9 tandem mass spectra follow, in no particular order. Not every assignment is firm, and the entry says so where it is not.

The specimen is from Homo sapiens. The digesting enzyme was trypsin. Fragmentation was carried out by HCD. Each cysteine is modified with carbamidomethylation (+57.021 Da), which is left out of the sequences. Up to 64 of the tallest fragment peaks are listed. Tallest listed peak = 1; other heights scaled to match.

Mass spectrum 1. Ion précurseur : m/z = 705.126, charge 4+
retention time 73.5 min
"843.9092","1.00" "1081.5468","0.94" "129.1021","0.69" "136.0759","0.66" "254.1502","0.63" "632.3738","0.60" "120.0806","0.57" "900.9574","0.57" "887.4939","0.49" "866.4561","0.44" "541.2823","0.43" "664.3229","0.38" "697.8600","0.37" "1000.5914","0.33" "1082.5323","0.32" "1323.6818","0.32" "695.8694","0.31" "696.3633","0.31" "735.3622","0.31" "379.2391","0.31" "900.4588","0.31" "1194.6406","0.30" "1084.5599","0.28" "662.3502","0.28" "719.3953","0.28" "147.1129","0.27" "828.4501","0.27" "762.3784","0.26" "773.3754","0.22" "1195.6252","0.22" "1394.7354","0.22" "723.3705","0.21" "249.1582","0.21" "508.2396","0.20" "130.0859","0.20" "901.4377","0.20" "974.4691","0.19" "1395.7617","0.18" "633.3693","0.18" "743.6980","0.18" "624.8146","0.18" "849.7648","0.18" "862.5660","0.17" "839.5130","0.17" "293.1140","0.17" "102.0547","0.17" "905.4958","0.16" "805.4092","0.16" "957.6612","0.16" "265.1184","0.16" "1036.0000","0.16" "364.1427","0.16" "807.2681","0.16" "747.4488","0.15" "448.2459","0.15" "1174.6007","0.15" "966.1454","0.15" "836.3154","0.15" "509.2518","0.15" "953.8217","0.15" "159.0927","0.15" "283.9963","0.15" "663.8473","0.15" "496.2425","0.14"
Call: (+42.01)-TKPPLAPGTILYEAELSQFSEDIKK (99%)
Molecular formula: C129H205N29O41; Neutral mass: 2816.475 Da
Peak annotations:
102.0547,E immonium
120.0806,F immonium
129.1021,y_1-H2O
130.0859,y_1-NH3
136.0759,Y immonium
147.1129,y_1
254.1502,b_2-H2O
265.1184,YE-CO internal
293.1140,YE internal
541.2823,y_9²⁺
632.3738,y_5
633.3693,b_6-NH3
662.3502,y_11²⁺
697.8600,y_12²⁺
719.3953,y_6
723.3705,y_19³⁺
747.4488,b_7
762.3784,y_13²⁺
843.9092,y_14²⁺
866.4561,y_7
887.4939,b_9-H2O
900.4588,y_15²⁺
900.9574,y_15²⁺ M+1
905.4958,b_9
1000.5914,b_10-H2O
1081.5468,y_9
1084.5599,y_19²⁺
1194.6406,y_10
1323.6818,y_11
1394.7354,y_12

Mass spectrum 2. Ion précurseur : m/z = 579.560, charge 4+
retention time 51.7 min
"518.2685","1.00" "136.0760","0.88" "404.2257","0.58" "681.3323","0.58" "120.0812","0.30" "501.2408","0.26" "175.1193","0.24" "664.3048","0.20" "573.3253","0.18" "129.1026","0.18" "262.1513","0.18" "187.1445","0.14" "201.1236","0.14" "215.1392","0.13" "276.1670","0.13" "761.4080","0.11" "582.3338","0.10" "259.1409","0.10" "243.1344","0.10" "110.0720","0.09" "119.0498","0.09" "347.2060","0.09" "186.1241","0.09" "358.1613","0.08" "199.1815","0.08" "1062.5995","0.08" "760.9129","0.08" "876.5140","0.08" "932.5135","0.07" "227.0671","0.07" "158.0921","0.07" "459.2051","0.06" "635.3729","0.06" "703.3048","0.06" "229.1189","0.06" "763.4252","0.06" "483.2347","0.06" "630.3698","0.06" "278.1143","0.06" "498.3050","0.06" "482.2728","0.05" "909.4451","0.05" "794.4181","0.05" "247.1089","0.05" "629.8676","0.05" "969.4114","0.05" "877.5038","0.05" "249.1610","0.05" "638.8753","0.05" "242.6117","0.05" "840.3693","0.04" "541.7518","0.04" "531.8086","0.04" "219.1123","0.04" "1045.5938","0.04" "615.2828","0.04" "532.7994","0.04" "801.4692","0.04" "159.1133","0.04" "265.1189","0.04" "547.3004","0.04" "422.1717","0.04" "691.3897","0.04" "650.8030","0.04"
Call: GKNVVHQLSVTLEDLYNGATR as its M+1 isotope (90%)
Molecular formula: C100H164N30O33; Neutral mass: 2314.211 Da (M+1 peak)
Peak annotations:
110.0720,H immonium
136.0760,Y immonium
158.0921,y_1-NH3
175.1193,y_1
186.1241,b_2
187.1445,TL-CO internal
201.1236,LS internal
215.1392,TL internal
229.1189,DL internal
243.1344,LE internal
259.1409,y_2-NH3
276.1670,y_2
278.1143,YN internal
347.2060,y_3
358.1613,LED internal
404.2257,y_4
482.2728,b_9²⁺
498.3050,b_5
501.2408,y_5-NH3
518.2685,y_5
531.8086,b_10²⁺
573.3253,b_11-H2O²⁺
582.3338,b_11²⁺
629.8676,b_12-H2O²⁺
630.3698,b_12-NH3²⁺
635.3729,b_6
638.8753,b_12²⁺
664.3048,y_6-NH3
681.3323,y_6
760.9129,b_14²⁺
761.4080,b_14²⁺ M+1
763.4252,b_7
794.4181,y_7
876.5140,b_8
909.4451,y_8
1045.5938,b_10-NH3
1062.5995,b_10

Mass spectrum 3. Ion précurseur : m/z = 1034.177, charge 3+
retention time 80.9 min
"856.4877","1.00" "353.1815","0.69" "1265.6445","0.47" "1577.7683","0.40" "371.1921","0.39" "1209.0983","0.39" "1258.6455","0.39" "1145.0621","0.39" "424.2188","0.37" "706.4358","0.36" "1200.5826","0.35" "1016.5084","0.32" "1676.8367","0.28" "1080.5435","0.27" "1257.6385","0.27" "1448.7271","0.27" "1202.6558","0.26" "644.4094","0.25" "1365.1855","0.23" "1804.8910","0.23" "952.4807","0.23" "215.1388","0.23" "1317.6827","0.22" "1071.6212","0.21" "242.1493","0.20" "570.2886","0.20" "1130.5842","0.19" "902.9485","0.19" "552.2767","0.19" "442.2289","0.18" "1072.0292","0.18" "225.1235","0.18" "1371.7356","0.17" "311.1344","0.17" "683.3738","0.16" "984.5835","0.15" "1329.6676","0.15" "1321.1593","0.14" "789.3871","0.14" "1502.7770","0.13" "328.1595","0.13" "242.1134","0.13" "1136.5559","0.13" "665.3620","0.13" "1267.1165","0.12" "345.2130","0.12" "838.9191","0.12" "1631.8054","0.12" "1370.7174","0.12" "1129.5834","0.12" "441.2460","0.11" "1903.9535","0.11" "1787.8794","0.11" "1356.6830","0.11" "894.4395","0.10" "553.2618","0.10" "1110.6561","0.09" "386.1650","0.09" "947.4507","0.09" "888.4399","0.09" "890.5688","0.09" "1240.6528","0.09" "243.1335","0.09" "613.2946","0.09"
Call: ELQAQLQEQQVQVEMDMSKPDLTAALR as its M+1 isotope (90%)
Molecular formula: C130H219N37O46S2; Neutral mass: 3099.509 Da (M+1 peak)
Peak annotations:
215.1388,a_2
225.1235,b_2-H2O
242.1493,LQ internal
243.1335,b_2
328.1595,QAQ internal
353.1815,b_3-H2O
371.1921,b_3
386.1650,QEQ internal
424.2188,b_4-H2O
441.2460,LQAQ internal
442.2289,b_4
552.2767,b_5-H2O
553.2618,b_5-NH3
570.2886,b_5
644.4094,y_6
665.3620,b_6-H2O
683.3738,b_6
789.3871,y_14²⁺
838.9191,y_15²⁺
856.4877,y_8
894.4395,y_16-NH3²⁺
902.9485,y_16²⁺
952.4807,y_17²⁺
984.5835,y_9
1016.5084,y_18²⁺
1071.6212,y_10
1072.0292,y_19-NH3²⁺
1080.5435,y_19²⁺
1136.5559,y_20-NH3²⁺
1145.0621,y_20²⁺
1200.5826,y_21-NH3²⁺
1202.6558,y_11
1209.0983,y_21²⁺
1265.6445,y_22²⁺
1317.6827,y_12
1321.1593,y_23-NH3²⁺
1329.6676,y_23²⁺
1356.6830,y_24-NH3²⁺
1365.1855,y_24²⁺
1448.7271,y_13
1577.7683,y_14
1676.8367,y_15
1787.8794,y_16-NH3
1804.8910,y_16
1903.9535,y_17

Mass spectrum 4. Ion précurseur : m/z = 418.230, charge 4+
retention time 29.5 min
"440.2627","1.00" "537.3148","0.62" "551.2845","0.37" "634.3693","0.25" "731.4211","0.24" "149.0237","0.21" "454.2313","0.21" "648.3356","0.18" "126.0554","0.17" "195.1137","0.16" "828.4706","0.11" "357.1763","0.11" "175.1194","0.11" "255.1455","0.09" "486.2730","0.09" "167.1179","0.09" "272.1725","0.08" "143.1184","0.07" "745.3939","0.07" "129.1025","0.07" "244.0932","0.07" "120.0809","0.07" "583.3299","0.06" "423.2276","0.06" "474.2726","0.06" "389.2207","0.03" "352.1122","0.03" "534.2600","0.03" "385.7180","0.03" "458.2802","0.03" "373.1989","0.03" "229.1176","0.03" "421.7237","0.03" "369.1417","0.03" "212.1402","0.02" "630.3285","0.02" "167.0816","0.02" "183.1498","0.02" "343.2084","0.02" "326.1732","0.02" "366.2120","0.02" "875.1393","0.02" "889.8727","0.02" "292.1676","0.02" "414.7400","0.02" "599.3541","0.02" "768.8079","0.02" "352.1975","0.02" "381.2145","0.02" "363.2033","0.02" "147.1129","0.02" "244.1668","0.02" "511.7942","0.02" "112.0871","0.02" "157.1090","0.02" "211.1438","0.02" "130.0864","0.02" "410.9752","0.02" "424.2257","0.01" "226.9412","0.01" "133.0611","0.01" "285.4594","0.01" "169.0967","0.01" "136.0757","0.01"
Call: IDQPPPPPPPPPPAPR (90%)
Molecular formula: C79H120N20O20; Neutral mass: 1668.891 Da
Peak annotations:
112.0871,R-NH3 immonium
157.1090,y_1-H2O
167.1179,PP-CO internal
169.0967,PA internal
175.1194,y_1
195.1137,PP internal
229.1176,b_2
244.0932,DQ internal
255.1455,y_2-NH3
272.1725,y_2
292.1676,PPP internal
343.2084,y_3
357.1763,b_3
363.2033,PPPA internal
366.2120,y_7²⁺
389.2207,PPPP internal
414.7400,y_8²⁺
440.2627,y_4
454.2313,b_4
486.2730,PPPPP internal
511.7942,y_10²⁺
534.2600,b_5-NH3
537.3148,y_5
551.2845,b_5
630.3285,b_6-H2O
634.3693,y_6
648.3356,b_6
731.4211,y_7
745.3939,b_7
828.4706,y_8

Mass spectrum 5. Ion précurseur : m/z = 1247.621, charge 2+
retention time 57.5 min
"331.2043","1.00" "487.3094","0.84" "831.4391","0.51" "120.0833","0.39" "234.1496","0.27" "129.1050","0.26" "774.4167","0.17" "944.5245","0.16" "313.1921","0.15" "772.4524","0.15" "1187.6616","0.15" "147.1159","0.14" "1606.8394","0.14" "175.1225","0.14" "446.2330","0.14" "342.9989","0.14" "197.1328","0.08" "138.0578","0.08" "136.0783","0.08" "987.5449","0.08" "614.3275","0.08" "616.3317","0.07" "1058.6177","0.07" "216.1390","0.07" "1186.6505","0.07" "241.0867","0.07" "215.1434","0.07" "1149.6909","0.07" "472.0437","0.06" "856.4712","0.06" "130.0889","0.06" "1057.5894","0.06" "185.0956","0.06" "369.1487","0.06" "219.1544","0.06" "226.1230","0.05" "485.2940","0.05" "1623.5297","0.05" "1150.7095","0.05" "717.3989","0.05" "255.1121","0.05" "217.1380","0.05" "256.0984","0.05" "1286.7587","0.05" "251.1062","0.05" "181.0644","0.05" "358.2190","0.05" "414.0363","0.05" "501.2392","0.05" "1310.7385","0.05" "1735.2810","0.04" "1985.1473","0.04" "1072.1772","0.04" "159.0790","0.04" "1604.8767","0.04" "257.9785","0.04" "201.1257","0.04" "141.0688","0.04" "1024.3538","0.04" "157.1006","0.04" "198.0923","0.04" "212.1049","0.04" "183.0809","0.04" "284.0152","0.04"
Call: KSSAGCEGIGDFVELLGGTGLDPSK (60%); something unlisted (40%)
Neutral mass: 2493.227 Da
Peak annotations:
120.0833,F immonium
130.0889,y_1-NH3
313.1921,y_3-H2O
446.2330,y_4
616.3317,y_6
1057.5894,y_11
1186.6505,y_12

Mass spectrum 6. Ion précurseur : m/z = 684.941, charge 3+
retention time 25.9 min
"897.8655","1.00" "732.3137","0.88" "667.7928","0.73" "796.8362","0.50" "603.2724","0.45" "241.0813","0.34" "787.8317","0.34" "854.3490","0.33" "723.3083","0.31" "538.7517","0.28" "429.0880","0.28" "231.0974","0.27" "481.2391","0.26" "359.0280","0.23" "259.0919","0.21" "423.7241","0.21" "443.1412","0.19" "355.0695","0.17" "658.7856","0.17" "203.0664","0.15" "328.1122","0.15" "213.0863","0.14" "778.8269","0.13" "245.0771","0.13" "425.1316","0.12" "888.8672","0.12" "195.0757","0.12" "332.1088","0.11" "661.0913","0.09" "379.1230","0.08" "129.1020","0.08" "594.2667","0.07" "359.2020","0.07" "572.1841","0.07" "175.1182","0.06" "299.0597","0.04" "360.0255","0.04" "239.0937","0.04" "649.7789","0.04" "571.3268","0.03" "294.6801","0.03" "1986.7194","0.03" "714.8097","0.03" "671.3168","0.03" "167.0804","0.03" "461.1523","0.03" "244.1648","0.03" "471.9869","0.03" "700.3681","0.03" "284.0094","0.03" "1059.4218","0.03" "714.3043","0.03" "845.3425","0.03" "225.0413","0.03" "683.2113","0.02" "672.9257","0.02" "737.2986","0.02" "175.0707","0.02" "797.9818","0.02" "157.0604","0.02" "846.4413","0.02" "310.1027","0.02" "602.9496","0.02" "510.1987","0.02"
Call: EESDEEEEDDEESGRLR (99%)
Molecular formula: C78H121N23O42; Neutral mass: 2051.801 Da
Peak annotations:
175.0707,SD-CO internal
175.1182,y_1
203.0664,SD internal
231.0974,a_2
241.0813,b_2-H2O
245.0771,DE internal
259.0919,b_2
294.6801,y_5²⁺
328.1122,b_3-H2O
332.1088,ESD internal
359.2020,y_6²⁺
423.7241,y_7²⁺
443.1412,b_4-H2O
461.1523,b_4
481.2391,y_8²⁺
538.7517,y_9²⁺
571.3268,y_5-NH3
572.1841,b_5-H2O
594.2667,y_10-H2O²⁺
603.2724,y_10²⁺
658.7856,y_11-H2O²⁺
667.7928,y_11²⁺
700.3681,y_6-NH3
723.3083,y_12-H2O²⁺
732.3137,y_12²⁺
787.8317,y_13-H2O²⁺
796.8362,y_13²⁺
845.3425,y_14-H2O²⁺
846.4413,y_7
854.3490,y_14²⁺
888.8672,y_15-H2O²⁺
897.8655,y_15²⁺

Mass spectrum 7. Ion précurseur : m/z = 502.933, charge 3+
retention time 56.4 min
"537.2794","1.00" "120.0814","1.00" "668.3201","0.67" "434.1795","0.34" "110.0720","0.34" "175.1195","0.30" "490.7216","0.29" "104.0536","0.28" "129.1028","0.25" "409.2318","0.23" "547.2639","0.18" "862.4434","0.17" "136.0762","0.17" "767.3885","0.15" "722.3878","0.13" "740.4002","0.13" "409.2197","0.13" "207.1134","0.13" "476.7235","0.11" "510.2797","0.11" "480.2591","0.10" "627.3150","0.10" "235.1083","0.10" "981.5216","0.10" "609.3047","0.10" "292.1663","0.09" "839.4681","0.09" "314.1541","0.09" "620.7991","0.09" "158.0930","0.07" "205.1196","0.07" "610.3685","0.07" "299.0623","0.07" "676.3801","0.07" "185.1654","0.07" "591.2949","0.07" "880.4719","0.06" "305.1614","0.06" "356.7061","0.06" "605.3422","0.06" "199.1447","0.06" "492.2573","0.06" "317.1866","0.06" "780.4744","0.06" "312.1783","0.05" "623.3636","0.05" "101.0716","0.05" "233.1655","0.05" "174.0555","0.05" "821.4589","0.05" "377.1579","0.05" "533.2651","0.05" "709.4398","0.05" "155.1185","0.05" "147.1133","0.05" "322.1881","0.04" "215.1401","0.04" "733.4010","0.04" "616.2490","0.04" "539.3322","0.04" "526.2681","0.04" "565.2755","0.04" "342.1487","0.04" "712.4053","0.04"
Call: FSYKTIVMGASFR (99%)
Molecular formula: C70H107N17O18S; Neutral mass: 1505.777 Da
Peak annotations:
104.0536,M immonium
120.0814,F immonium
136.0762,Y immonium
158.0930,y_1-NH3
175.1195,y_1
207.1134,a_2
215.1401,TI internal
235.1083,b_2
292.1663,YK internal
305.1614,y_2-NH3
322.1881,y_2
409.2197,y_3
480.2591,y_4
526.2681,b_4
537.2794,y_5
609.3047,b_5-H2O
627.3150,b_5
668.3201,y_6
712.4053,a_6
722.3878,b_6-H2O
740.4002,b_6
767.3885,y_7
821.4589,b_7-H2O
839.4681,b_7
880.4719,y_8
981.5216,y_9

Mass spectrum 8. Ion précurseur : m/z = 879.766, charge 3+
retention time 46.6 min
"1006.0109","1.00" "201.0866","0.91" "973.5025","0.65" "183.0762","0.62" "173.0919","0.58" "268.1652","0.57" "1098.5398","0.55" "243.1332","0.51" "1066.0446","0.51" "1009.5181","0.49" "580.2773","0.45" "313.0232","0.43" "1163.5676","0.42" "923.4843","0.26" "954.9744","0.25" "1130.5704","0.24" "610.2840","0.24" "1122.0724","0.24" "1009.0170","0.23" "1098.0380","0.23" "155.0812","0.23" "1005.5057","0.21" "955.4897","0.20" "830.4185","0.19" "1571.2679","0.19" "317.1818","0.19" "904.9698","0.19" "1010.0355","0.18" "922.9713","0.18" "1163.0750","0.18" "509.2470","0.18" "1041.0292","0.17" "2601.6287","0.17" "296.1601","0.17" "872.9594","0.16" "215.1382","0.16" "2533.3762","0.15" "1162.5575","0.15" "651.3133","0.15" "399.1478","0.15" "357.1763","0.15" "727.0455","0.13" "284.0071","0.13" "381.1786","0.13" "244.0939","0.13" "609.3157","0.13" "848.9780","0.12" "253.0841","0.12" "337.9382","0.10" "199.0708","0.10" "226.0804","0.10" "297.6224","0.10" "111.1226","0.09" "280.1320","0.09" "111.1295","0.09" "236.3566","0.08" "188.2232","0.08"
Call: EAIENATTNAEVLRTMELAAQSM(+15.99)K (90%)
Molecular formula: C108H185N31O41S2; Neutral mass: 2636.276 Da
Peak annotations:
173.0919,a_2
183.0762,b_2-H2O
201.0866,b_2
296.1601,b_3-H2O
317.1818,y_3-CH4SO
357.1763,IEN internal
381.1786,y_3
509.2470,y_4
580.2773,y_5
610.2840,b_6-H2O
651.3133,y_6
954.9744,y_17²⁺
973.5025,y_18-CH4SO²⁺
1005.5057,y_18²⁺
1009.0170,y_19-CH4SO²⁺
1009.5181,y_19-CH4SO²⁺ M+1
1041.0292,y_19²⁺
1066.0446,y_20-CH4SO²⁺
1098.0380,y_20²⁺
1098.5398,y_20²⁺ M+1
1130.5704,y_21-CH4SO²⁺
1162.5575,y_21²⁺
1163.5676,b_22-H2O²⁺

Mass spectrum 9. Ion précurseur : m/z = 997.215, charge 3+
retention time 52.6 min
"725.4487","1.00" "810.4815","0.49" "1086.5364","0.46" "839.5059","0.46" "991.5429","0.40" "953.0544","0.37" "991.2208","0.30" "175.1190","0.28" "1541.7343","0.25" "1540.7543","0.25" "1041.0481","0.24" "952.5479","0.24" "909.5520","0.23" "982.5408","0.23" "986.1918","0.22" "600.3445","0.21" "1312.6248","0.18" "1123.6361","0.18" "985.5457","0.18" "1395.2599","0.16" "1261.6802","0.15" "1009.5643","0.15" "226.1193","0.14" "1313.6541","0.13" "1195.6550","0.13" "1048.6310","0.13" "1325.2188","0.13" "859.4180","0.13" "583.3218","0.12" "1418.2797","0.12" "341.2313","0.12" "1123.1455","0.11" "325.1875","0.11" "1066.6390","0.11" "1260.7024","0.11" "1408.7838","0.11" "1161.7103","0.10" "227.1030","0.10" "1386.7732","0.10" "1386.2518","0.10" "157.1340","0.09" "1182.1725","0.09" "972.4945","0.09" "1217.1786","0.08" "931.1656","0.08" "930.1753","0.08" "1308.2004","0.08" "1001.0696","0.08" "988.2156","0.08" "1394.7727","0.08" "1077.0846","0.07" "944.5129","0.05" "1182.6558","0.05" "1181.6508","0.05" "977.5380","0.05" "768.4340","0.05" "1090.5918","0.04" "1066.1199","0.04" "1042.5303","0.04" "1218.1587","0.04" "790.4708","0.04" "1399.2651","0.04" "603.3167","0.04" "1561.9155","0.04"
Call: AIRESGMNLNPEVEGTLIRVPIPQVTR (99%)
Molecular formula: C129H221N39O40S; Neutral mass: 2988.623 Da
Peak annotations:
157.1340,a_2
175.1190,y_1
226.1193,PQ internal
227.1030,PE internal
325.1875,LNP internal
341.2313,b_3
583.3218,y_5-NH3
600.3445,y_5
725.4487,y_13²⁺
810.4815,y_7
839.5059,y_15²⁺
859.4180,b_8
909.5520,y_8
952.5479,y_17²⁺
953.0544,y_17²⁺ M+1
972.4945,b_9
991.2208,parent-H2O³⁺
991.5429,parent-NH3³⁺
1001.0696,y_18-NH3²⁺
1009.5643,y_18²⁺
1041.0481,b_19²⁺
1048.6310,y_9-NH3
1066.1199,y_19²⁺
1086.5364,b_10
1090.5918,b_20²⁺
1123.1455,y_20²⁺
1161.7103,y_10-NH3
1195.6550,b_22²⁺
1217.1786,y_22²⁺
1260.7024,y_23²⁺
1308.2004,b_24²⁺
1312.6248,b_12
1325.2188,y_24²⁺
1399.2651,b_26-H2O²⁺
1540.7543,b_14
1561.9155,y_14-NH3